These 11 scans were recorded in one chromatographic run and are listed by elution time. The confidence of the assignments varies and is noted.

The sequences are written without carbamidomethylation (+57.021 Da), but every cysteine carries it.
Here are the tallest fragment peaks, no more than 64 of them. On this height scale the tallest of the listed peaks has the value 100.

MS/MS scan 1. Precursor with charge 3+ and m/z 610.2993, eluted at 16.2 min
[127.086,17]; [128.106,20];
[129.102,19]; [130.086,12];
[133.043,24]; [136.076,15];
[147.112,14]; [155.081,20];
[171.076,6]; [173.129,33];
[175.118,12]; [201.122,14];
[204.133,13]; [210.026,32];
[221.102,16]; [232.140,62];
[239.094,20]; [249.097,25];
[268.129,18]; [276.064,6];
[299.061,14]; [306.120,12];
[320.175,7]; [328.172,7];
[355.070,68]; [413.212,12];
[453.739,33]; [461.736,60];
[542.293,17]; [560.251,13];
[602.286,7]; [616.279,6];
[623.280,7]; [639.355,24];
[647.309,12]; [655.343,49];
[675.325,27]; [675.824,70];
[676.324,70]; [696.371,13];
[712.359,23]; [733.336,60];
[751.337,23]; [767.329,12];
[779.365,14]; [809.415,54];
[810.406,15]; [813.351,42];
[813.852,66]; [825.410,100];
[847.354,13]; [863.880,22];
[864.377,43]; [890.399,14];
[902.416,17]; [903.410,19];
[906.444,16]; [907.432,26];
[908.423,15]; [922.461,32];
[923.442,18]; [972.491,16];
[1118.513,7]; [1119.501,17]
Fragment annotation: y1 +K (147.11) | y2 +G (204.13) | y6 (542.29) | y7 +P[+15.9949] (655.34) | y7^2 (328.17) | y8 +G (712.36) | y9 +P[+15.9949] (825.41) | y9^2 (413.21) | y10 +P (922.46) | y10^2 (461.74) | b9 (779.37) | b11 +AG (907.43) | y1-NH3 (130.09) | b8-H2O (647.31) | b11-NH3 (890.40) | a2 (129.10) | int GPP[+15.9949] (268.13)
Candidate sequences:
1. VGPP[+15.9949]GPSGNAGPP[+15.9949]GP[+15.9949]P[+15.9949]GPAGK (less likely, 30%)
Observed mass: 1827.876 Da

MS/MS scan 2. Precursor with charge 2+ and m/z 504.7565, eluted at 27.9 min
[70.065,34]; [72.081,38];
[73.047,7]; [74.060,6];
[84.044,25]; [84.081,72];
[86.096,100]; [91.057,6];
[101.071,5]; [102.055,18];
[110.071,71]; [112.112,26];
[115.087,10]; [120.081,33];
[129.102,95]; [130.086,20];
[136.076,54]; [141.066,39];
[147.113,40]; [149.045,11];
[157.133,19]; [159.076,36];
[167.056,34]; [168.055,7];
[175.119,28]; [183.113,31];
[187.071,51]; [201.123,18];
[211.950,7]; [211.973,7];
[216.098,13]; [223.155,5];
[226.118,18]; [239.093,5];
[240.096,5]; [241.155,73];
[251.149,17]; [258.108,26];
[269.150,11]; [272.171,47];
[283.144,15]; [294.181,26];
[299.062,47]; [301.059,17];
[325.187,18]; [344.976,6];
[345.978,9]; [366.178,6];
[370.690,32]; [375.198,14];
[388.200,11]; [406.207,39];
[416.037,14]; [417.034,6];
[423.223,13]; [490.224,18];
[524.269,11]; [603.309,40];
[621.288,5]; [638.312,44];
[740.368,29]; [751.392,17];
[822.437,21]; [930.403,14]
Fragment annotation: y1 +K (147.11) | y3 +NN (375.20) | y4 +D (490.22) | y5 +L (603.31) | y6 +H (740.37) | y6^2 (370.69) | b2 +[+26.0157]-EL (269.15) | b3 +H (406.21) | y1-H2O (129.10) | y1-NH3 (130.09) | b3-H2O (388.20) | a2 (241.16) | int HLD (366.18) | imm. E-H2O (84.04) | imm. K-NH3 (84.08) | imm. L/I (86.10) | imm. E (102.06) | imm. H (110.07)
Candidate sequences:
1. [+26.0157]-ELHLDNNK (more likely than not, 80%)
Observed mass: 1007.498 Da

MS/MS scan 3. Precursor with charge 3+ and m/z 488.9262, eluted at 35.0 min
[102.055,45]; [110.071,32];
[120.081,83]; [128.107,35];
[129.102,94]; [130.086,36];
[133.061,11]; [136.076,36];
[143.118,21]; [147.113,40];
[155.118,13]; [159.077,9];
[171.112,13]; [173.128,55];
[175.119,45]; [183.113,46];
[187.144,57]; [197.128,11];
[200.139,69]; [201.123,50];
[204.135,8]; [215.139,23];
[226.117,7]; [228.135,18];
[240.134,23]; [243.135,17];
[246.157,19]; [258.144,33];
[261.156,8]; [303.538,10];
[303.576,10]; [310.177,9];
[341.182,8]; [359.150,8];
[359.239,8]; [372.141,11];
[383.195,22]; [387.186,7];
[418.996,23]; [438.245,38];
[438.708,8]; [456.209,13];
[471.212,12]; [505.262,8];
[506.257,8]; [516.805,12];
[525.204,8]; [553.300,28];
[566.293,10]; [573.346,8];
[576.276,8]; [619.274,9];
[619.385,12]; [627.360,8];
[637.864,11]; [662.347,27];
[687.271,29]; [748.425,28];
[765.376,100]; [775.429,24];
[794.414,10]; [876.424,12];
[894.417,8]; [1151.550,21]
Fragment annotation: y1 +K (147.11) | y2 +Y (310.18) | y4 +N[+0.9840]K (553.30) | y6 +PD (765.38) | y6^2 (383.20) | y7 +E (894.42) | y10 +SGL (1151.55) | y10^2 (576.28) | b2 +VT (201.12) | y1-H2O (129.10) | y1-NH3 (130.09) | y7-H2O (876.42) | y7-H2O^2 (438.71) | b2-H2O (183.11) | a2 (173.13) | int ISG-H2O (240.13) | int ISG (258.14) | int SGLE (387.19) | int PDN[+0.9840]K (456.21) | int PDN[+0.9840]KY (619.27) | imm. E (102.06) | imm. Y (136.08)
Candidate sequences:
1. VTISGLEPDN[+0.9840]KYK (highly likely, 95%)
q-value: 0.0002
From protein: Tenascin-X (TNXB, P22105)
Observed mass: 1463.757 Da

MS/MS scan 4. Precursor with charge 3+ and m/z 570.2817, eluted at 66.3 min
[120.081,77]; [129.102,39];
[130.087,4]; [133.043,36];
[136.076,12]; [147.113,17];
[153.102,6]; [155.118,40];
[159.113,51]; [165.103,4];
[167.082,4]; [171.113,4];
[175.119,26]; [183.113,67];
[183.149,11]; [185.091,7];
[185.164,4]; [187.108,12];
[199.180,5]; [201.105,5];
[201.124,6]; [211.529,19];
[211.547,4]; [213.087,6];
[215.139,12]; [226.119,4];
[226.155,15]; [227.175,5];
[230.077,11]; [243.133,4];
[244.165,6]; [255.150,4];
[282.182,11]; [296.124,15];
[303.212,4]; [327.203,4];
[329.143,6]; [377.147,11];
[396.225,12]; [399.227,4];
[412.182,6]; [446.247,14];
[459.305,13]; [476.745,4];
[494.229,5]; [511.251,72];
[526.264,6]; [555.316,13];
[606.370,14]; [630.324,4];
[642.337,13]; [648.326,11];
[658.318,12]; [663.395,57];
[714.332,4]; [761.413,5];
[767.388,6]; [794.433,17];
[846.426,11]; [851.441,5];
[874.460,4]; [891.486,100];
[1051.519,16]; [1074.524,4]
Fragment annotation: y1 +R (175.12) | y2 +K (303.21) | y4 +GV (459.31) | y5 +F (606.37) | y6 +G (663.40) | y7 +M (794.43) | y8 +P (891.49) | y8^2 (446.25) | y9 +C (1051.52) | y9^2 (526.26) | y12^2 +NDF (714.33) | b2 +[+26.0157]-VG (183.11) | b3 +V (282.18) | b4 +N (396.23) | b5 +D (511.25) | b6 +F (658.32) | y8-NH3 (874.46) | b2-H2O (165.10) | b5-NH3 (494.23) | a2 (155.12) | a6 (630.32) | int ND (230.08) | int NDF (377.15) | imm. F (120.08) | imm. C(cam) (133.04)
Candidate sequences:
1. [+26.0157]-VGVNDFCPMGFGVKR (highly likely, 90%)
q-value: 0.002
From protein: Biglycan (BGN, P21810)
Observed mass: 1707.823 Da

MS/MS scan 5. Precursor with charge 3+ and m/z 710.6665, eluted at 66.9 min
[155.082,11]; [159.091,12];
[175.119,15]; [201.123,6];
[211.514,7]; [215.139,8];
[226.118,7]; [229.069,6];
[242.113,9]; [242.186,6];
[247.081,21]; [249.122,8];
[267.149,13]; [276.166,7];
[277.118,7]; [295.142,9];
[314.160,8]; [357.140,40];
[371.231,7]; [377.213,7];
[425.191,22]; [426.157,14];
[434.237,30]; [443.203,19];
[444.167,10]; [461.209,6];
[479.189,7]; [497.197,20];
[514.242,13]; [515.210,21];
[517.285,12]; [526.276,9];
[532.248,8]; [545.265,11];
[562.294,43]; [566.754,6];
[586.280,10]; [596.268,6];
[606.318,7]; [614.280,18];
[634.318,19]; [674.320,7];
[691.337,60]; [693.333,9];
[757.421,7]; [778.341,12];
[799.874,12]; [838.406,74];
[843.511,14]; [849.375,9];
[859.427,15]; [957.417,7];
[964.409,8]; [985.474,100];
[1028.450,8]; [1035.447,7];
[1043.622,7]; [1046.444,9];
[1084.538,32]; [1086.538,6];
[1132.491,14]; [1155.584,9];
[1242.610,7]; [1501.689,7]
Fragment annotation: y1 +R (175.12) | y2 +T (276.17) | y3 +T (377.21) | y4 +G (434.24) | y5 +Q (562.29) | y6 +E (691.34) | y7 +F (838.41) | y8 +F (985.47) | y9 +V (1084.54) | y10 +A (1155.58) | y11 +S (1242.61) | y14 +GSD (1501.69) | y15^2 +P (799.87) | y5-NH3 (545.27) | int PG (155.08) | int LT (215.14) | int APG (226.12) | int PGS (242.11) | int FE-CO (249.12) | int FF-CO (267.15) | int FE (277.12) | int FF (295.14) | int PGSD (357.14) | int PGSDSA (515.21)
Candidate sequences:
1. EN[+0.9840]LTAPGSDSAVFFEQGTTR at M+2 (highly likely, 90%)
From protein: Ceruloplasmin (CP, P00450)
Observed mass: 2128.978 Da (M+2 peak)

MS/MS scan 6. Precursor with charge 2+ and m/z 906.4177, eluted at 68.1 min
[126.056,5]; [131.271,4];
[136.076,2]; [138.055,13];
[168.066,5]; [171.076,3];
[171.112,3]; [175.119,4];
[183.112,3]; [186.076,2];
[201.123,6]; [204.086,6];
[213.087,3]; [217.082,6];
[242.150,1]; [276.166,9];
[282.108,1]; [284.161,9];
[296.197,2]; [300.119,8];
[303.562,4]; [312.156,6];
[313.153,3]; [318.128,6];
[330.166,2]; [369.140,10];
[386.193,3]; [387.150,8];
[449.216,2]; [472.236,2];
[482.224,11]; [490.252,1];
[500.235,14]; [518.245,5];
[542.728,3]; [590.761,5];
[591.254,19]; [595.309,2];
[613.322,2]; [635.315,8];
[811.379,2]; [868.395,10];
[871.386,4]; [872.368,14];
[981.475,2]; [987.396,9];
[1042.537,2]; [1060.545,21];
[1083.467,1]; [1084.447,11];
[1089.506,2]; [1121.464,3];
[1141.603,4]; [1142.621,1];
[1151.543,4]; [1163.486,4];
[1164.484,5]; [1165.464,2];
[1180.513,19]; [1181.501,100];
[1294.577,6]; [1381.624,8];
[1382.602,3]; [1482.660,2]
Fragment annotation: no assignments
Candidate sequences: unidentified
Observed mass: 1810.821 Da

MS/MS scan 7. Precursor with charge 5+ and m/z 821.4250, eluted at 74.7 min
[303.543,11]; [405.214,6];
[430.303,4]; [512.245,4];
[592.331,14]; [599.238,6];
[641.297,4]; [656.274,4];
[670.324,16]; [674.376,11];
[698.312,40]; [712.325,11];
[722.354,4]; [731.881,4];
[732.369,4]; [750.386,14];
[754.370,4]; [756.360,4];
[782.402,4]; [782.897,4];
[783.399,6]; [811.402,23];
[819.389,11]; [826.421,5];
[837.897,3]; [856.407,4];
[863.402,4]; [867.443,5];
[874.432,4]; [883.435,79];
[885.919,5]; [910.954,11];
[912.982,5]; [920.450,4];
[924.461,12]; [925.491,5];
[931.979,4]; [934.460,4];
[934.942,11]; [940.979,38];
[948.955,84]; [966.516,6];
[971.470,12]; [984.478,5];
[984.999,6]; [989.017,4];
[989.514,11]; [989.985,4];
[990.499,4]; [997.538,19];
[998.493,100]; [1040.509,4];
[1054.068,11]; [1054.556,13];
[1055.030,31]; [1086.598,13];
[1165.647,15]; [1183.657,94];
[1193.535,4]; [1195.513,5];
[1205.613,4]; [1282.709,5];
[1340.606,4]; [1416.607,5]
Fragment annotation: y4 (430.30) | y6 +ED (674.38) | y10 (1086.60) | y11 +P (1183.66) | y11^2 (592.33) | y12 +V (1282.71) | y18^2 (940.98) | y19^2 +I (997.54) | y20^2 +I (1054.07) | b13^2 (731.88) | b14^2 +T (782.40) | b16^2 +SD (883.44) | b17^2 +M (948.96) | b18^2 +V (998.49) | b19^2 +I (1055.03) | y11-H2O (1165.65) | y18-H2O^2 (931.98) | y19-NH3^2 (989.02) | b16-H2O^2 (874.43) | b18-NH3^2 (989.99) | b14^2 iso1 (782.90) | b14^2 iso2 (783.40) | y19-NH3^2 iso1 (989.51)
Candidate sequences:
1. KPPLIDREPGEETTSDMVIIGESTSHVPPTTLEDIVAK at M+1 (highly likely, 90%)
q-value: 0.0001
From protein: Versican core protein (VCAN, P13611)
Observed mass: 4102.089 Da (M+1 peak)

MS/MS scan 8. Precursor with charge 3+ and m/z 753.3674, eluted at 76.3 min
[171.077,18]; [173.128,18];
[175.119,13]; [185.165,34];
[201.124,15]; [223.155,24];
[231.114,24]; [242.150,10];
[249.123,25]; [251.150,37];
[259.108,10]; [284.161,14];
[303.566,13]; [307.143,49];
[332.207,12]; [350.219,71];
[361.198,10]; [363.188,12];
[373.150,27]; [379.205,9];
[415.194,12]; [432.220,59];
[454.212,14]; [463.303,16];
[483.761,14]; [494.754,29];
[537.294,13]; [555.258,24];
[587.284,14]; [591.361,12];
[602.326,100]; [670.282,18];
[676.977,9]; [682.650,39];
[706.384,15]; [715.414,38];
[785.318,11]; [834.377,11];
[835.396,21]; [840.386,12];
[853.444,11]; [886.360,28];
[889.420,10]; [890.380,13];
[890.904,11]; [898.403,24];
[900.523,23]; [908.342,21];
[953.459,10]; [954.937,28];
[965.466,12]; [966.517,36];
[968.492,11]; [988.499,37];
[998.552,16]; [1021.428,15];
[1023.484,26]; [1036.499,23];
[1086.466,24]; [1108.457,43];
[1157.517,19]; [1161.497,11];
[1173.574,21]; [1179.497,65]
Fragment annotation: y2 +CK (307.14) | y3 +F (454.21) | y4 +T (555.26) | y5 +D (670.28) | y7 +TD[+21.9819] (908.34) | y8 +I (1021.43) | y9 +S (1108.46) | y10 +A (1179.50) | y14^2 (834.38) | y15^2 +Q (898.40) | y16^2 +L (954.94) | y17^3 +H (682.65) | b3 +VIH (350.22) | b4 +L (463.30) | b5 +Q (591.36) | b8 +FNN (966.52) | b8^2 (483.76) | b3-H2O (332.21) | a2 (185.17)
Candidate sequences:
1. VIHLQFNNIASITDDTFCK + a sodium ion in place of a proton (+21.982 Da) (site open) (highly likely, 90%)
From protein: Mimecan (OGN, P20774)
Observed mass: 2257.080 Da

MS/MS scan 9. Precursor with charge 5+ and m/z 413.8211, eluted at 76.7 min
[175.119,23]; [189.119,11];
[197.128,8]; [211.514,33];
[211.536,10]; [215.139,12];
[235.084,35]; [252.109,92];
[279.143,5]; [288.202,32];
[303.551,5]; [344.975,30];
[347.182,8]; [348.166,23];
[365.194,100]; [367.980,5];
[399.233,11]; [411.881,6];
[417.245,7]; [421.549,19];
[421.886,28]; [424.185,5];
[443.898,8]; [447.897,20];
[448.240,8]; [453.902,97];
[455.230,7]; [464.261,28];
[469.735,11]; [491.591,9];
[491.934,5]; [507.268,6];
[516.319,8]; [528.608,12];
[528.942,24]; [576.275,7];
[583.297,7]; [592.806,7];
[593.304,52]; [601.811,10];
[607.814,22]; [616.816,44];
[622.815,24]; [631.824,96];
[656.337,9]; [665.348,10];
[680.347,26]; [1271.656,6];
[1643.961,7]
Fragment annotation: no assignments
Candidate sequences: none found
Observed mass: 2064.069 Da

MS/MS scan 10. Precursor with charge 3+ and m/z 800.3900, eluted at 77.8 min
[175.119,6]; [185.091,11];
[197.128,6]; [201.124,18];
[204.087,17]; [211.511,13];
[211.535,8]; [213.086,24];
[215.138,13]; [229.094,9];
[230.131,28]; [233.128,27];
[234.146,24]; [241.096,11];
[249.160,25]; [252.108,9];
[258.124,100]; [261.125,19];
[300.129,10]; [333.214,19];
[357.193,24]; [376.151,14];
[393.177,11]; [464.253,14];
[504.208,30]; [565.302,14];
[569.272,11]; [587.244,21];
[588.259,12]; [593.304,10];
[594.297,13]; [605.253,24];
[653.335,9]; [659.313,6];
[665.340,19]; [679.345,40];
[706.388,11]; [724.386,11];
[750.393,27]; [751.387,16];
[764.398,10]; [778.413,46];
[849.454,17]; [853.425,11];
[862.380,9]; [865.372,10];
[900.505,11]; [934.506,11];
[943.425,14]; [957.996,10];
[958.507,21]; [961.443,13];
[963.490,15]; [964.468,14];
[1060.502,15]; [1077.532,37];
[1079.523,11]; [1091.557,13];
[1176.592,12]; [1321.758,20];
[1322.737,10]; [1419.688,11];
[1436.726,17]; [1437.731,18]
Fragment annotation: y1 +R (175.12) | y7 (958.51) | b7 (751.39) | y19-NH3^2 (1077.53) | a2 (201.12)
Candidate sequences:
1. LN[+0.9840]SNLHACDSGASIRWQVVDR (less likely, 15%)
2. LNSN[+0.9840]LHACDSGASIRWQVVDR (less likely, 10%)
Positional isomers that this scan does not fully resolve.
Observed mass: 2398.148 Da

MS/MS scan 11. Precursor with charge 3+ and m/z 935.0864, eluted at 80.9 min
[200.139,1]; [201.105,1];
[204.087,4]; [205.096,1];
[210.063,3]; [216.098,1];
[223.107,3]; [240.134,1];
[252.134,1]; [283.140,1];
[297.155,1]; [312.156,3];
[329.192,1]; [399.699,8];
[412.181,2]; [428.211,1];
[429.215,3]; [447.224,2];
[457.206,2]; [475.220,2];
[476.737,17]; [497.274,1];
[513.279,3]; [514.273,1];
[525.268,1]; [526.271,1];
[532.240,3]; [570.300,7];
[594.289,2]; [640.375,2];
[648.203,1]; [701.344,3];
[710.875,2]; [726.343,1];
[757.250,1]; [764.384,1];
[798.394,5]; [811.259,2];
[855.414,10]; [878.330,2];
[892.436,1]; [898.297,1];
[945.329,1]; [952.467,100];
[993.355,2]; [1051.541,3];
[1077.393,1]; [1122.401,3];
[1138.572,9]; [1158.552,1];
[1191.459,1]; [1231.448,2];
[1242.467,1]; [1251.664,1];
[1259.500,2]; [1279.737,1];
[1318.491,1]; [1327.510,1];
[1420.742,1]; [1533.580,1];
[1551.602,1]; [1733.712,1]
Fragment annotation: no assignments
Candidate sequences: unidentified
Observed mass: 2802.237 Da

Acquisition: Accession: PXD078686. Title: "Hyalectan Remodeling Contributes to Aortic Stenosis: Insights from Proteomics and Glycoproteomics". The sample originates from Homo sapiens. Sample conditions: material: aortic valve leaflet; extract: 4 M guanidine hydrochloride extract (core matrisome), deglycosylated. Protein cleavage by trypsin. Spectra from Q Exactive HF, fragmentation method HCD.